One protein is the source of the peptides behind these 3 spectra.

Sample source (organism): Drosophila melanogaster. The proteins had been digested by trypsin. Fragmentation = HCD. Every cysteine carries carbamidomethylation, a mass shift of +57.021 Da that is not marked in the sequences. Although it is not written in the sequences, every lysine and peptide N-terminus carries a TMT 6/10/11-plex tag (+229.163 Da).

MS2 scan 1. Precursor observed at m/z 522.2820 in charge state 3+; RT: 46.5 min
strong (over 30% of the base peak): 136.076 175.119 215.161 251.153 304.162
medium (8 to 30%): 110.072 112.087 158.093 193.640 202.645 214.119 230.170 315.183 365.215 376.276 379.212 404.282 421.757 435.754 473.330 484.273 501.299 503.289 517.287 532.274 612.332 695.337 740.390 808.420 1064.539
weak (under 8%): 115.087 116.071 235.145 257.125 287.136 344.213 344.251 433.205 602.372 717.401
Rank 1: RDQQIYVEER (almost certain)
Annotated peaks: 112.087 = immonium R-NH3; 136.076 = immonium Y; 158.093 = y1-NH3+; 175.119 = y1+; 193.640 = b1++; 230.170 = intact tag; 251.153 = b2++; 257.125 = QQ internal; 287.136 = y2-NH3+; 304.162 = y2+; 315.183 = b3++; 379.212 = b4++; 433.205 = y3+; 435.754 = b5++; 484.273 = b2-NH3+; 501.299 = b2+; 517.287 = b6++; 532.274 = y4+; 612.332 = b3-NH3+; 695.337 = y5+; 740.390 = b4-NH3+; 808.420 = y6+; 1064.539 = y8+

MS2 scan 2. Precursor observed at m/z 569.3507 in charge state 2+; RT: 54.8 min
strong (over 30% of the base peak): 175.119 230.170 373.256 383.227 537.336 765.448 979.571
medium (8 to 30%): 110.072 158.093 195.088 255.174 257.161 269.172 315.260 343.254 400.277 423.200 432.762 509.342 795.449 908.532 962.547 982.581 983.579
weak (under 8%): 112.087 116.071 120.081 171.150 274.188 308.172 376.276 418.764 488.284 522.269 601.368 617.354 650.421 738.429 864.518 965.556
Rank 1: LGHIDVVR (almost certain)
Annotated peaks: 110.072 = immonium H; 112.087 = immonium R-NH3; 158.093 = y1-NH3+; 175.119 = y1+; 195.088 = GH internal; 230.170 = intact tag; 257.161 = y2-NH3+; 274.188 = y2+; 308.172 = GHI internal; 315.260 = a1+; 343.254 = b1+; 373.256 = y3+; 383.227 = b5++; 400.277 = b2+; 423.200 = GHID internal; 432.762 = b6++; 488.284 = y4+; 509.342 = a3+; 537.336 = b3+; 601.368 = y5+; 650.421 = b4+; 738.429 = y6+; 765.448 = b5+; 795.449 = y7+; 864.518 = b6+

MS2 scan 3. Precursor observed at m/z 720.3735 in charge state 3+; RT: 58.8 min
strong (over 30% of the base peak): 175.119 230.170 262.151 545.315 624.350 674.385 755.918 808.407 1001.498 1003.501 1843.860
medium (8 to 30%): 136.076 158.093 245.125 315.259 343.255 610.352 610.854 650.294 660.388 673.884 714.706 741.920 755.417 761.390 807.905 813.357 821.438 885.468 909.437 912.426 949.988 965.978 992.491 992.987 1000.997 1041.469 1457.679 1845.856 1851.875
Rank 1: LSDSEKEVYMQESR (almost certain)
Annotated peaks: 136.076 = immonium Y; 158.093 = y1-NH3+; 175.119 = y1+; 230.170 = intact tag; 245.125 = y2-NH3+; 262.151 = y2+; 315.259 = a1+; 343.255 = b1+; 545.315 = b3+; 624.350 = b7++; 650.294 = y5+; 673.884 = b8++; 674.385 = b8++ isotope; 714.706 = parent-NH3+++; 755.417 = b9++; 755.918 = b9++ isotope; 761.390 = b5+; 807.905 = y11++; 813.357 = y6+; 912.426 = y7+; 1041.469 = y8+

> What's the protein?
Mitochondrial transcription factor A, isoform B (TFAM, Q86BR8).

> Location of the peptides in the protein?
RDQQIYVEER (133-142), LSDSEKEVYMQESR (223-236), LGHIDVVR (256-263).

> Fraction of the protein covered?
Covered: 32 of 284 residues = 11%.